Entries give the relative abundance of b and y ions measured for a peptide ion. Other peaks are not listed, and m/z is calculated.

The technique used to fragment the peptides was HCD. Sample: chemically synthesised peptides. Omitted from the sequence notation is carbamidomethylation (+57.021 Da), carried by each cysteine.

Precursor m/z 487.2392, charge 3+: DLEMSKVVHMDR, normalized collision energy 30
-----
175.119 [0.257] (y1)
229.118 [0.501] (b2)
279.626 [0.148] (y4++)
290.146 [0.055] (y2)
329.160 [0.071] (y5++)
358.161 [0.152] (b3)
378.695 [0.068] (y6++)
421.186 [0.300] (y3)
442.742 [0.208] (y7++)
486.258 [0.565] (y8++)
489.201 [0.022] (b4)
520.266 [0.015] (b9++)
551.778 [0.719] (y9++)
558.245 [0.618] (y4)
616.300 [1.000] (y10++)
657.314 [0.665] (y5)
672.842 [0.028] (y11++)
704.328 [0.006] (b6)
756.382 [0.461] (y6)
803.397 [0.052] (b7)
884.477 [0.072] (y7)
902.465 [0.026] (b8)
971.509 [0.138] (y8)
-----

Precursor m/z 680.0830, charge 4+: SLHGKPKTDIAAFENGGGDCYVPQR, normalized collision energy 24
-----
175.119 [0.042] (y1)
200.619 [0.275] (y3++)
201.123 [0.047] (b2)
250.153 [0.028] (y4++)
250.154 [0.028] (b7+++)
303.178 [0.042] (y2)
400.230 [1.000] (y3)
411.700 [0.041] (y6++)
469.213 [0.044] (y7++)
499.299 [0.187] (y4)
556.290 [0.056] (b16+++)
575.297 [0.024] (b17+++)
610.343 [0.048] (b12++)
632.646 [0.145] (b19+++)
662.362 [0.231] (y5)
683.878 [0.082] (b13++)
685.990 [0.045] (b20+++)
740.344 [0.048] (b21+++)
748.399 [0.091] (b14++)
805.420 [0.066] (b15++)
822.393 [0.117] (y6)
833.931 [0.057] (b16++)
862.442 [0.054] (b17++)
890.952 [0.084] (b18++)
937.420 [0.054] (y7)
948.466 [0.101] (b19++)
994.441 [0.060] (y8)
1028.481 [0.112] (b20++)
1051.463 [0.037] (y9)
1110.013 [0.125] (b21++)
1159.547 [0.084] (b22++)
-----

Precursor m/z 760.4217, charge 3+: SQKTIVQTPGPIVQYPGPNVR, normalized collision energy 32
-----
175.119 [0.078] (y1)
216.098 [0.068] (b2)
320.182 [0.118] (y6++)
401.714 [0.026] (y7++)
445.241 [0.040] (b4)
485.283 [0.046] (y4)
542.305 [0.091] (y5)
558.325 [0.066] (b5)
620.346 [0.054] (y11++)
625.859 [0.029] (b12++)
639.357 [1.000] (y6)
657.393 [0.082] (b6)
697.383 [0.142] (y13++)
785.452 [0.057] (b7)
802.421 [0.293] (y7)
869.480 [0.055] (b16++)
886.499 [0.103] (b8)
930.479 [0.290] (y8)
1029.548 [0.190] (y9)
1040.573 [0.041] (b10)
1142.632 [0.031] (y10)
1239.684 [0.039] (y11)
1296.706 [0.037] (y12)
1393.759 [0.063] (y13)
-----

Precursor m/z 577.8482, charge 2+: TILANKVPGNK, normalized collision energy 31
-----
147.113 [0.407] (y1)
215.139 [0.770] (b2)
328.223 [0.160] (b3)
414.240 [0.130] (y8++)
415.230 [1.000] (y4)
470.782 [0.930] (y9++)
513.303 [0.083] (b5)
514.298 [0.180] (y5)
527.324 [0.122] (y10++)
740.466 [0.285] (b7)
827.473 [0.445] (y8)
940.557 [0.575] (y9)
-----